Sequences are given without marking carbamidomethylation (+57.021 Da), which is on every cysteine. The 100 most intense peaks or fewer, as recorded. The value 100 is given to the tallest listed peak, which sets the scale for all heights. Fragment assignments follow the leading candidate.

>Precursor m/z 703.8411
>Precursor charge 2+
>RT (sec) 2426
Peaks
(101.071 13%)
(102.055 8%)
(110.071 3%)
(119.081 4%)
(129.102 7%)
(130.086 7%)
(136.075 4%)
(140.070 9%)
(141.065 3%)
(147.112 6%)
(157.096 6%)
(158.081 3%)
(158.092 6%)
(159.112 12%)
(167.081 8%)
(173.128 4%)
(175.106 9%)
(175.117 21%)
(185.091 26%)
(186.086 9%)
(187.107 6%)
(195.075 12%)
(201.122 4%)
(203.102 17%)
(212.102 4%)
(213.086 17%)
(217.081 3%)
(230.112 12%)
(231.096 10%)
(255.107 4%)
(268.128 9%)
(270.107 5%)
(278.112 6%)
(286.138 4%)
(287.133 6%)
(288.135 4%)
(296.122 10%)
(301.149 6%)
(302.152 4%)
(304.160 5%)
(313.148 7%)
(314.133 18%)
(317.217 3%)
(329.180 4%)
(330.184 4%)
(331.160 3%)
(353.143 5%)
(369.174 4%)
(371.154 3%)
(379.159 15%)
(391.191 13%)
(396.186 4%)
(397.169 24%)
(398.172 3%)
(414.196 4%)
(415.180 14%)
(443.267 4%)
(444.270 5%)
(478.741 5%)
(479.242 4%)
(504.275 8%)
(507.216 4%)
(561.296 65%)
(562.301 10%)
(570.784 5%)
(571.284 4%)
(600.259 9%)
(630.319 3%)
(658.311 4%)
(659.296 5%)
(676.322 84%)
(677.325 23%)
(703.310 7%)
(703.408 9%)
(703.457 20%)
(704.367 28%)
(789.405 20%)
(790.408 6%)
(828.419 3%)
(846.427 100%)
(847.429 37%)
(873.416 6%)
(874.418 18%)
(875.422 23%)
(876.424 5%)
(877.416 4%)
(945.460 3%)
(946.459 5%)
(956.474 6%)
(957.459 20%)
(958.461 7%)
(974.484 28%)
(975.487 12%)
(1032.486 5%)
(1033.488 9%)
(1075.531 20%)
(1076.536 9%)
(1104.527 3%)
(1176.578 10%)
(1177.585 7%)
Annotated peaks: y1+ +R 175.117; y2+ +E 304.160; y3+ +S 391.191; y4+ +L 504.275; y5+ +G 561.296; y6+ +D 676.322; y7+ +L 789.405; y8+ +G 846.427; y9+ +Q 974.484; y10+ +T 1075.531; y11+ +T 1176.578; b2+ +ET 231.096; y1-NH3+ 158.092; y2-NH3+ 287.133; y6-H2O+ 658.311; y6-NH3+ 659.296; y8-H2O+ 828.419; y9-H2O+ 956.474; y9-NH3+ 957.459; y9-H2O++ 478.741; b2-H2O+ 213.086; b3-H2O+ 314.133; b4-H2O+ 415.180; b6-H2O+ 600.259; a1+ 102.055; a2+ 203.102; int. LS-CO 173.128; int. QG 186.086; int. LS 201.122; int. TQ-H2O 212.102; int. SE 217.081; int. TQ 230.112; int. GLD 286.138; int. TTQ-H2O 313.148; int. TTQ 331.160; int. QGLD 414.196; imm Q 101.071; y9-H2O++ isotope 479.242; y5+ isotope 562.301; y6+ isotope 677.325; y7+ isotope 790.408; y8+ isotope 847.429; y9-NH3+ isotope 958.461; y9+ isotope 975.487; y10+ isotope 1076.536; y11+ isotope 1177.585
Sequence: ETTTQGLDGLSER, probability 99%
Elemental formula: C56H95N17O25 | Calculated mass: 1405.6685 Da | Mass error: -0.6 ppm | Intensity explained: 63% | Cleavages seen: 11 of 12 | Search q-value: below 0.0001 | Observed mass: 1405.668 Da

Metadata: Organism of origin: Sparus aurata. Sample conditions: material: skin mucus; treatment: hypoxia. Digested with trypsin. Spectra from Q Exactive.